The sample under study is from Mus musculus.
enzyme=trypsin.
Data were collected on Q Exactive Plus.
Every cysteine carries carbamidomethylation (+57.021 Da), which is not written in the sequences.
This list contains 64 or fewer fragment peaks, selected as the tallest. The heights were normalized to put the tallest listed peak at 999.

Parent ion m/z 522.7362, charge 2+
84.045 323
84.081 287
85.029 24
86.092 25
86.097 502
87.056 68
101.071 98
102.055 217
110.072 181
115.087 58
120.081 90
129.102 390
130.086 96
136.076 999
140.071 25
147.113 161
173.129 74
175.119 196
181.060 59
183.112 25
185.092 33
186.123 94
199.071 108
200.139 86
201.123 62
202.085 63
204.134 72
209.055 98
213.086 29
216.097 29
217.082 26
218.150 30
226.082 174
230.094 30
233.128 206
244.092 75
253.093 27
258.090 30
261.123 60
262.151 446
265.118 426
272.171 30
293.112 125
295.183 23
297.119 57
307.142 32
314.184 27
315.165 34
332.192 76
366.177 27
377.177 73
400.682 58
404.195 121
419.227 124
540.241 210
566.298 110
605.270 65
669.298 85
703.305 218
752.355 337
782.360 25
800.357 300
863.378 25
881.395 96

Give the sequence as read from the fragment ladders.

The neutral mass calculated from the precursor m/z 522.7362 and charge 2+ is 1043.458 Da.

Reading the y ions from the C-terminus, with water plus a proton (19.018) as the start:
y1 147.113: +128.095 = K
y2 204.134: +57.021 = G
y3 332.192: +128.058 = Q
y4 419.227: +87.035 = S
y5 566.298: +147.071 = F
y7 752.355: +186.057 = a gap that could be A + D, or E + G
y8 881.395: +129.040 = E
Gap from the last y ion to MH+: 163.07 = Y

These singly charged ions give only part of the sequence: YE<gap 186.057>FSQGK.

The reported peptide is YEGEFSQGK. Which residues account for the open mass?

186.057 Da is GE, whose residues add up to 186.064.
The whole peptide comes to 1043.456 Da, against 1043.458 measured.

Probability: 0.99
Annotated peaks: y1 at 147.113 | y2 at 204.134 | y3 at 332.192 | y4 at 419.227 | y5 at 566.298 | y7 at 752.355 | y8 at 881.395 | b2 at 293.112 | y1-H2O at 129.102 | y1-NH3 at 130.086 | y2-H2O at 186.123 | y3-H2O at 314.184 | y3-NH3 at 315.165 | a2 at 265.118 | E-H2O immonium at 84.045 | K-NH3 immonium at 84.081 | Q immonium at 101.071 | E immonium at 102.055 | F immonium at 120.081 | Y immonium at 136.076